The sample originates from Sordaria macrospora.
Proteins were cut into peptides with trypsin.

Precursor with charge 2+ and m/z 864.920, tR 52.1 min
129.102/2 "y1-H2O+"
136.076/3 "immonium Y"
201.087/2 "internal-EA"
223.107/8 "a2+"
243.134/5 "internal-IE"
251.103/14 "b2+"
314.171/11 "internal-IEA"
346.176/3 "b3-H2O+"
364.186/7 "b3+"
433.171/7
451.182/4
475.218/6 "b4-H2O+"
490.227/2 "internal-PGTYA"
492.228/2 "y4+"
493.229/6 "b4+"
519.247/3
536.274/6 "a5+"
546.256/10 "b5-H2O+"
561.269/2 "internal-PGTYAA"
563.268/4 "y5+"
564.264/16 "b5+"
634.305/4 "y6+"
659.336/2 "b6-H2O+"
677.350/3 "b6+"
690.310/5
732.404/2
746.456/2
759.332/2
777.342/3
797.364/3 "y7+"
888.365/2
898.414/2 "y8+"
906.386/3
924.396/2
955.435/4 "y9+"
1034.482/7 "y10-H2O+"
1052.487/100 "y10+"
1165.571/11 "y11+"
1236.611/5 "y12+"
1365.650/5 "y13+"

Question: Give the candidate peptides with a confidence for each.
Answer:
1. SYIEAIPGTYAAESEK (99%)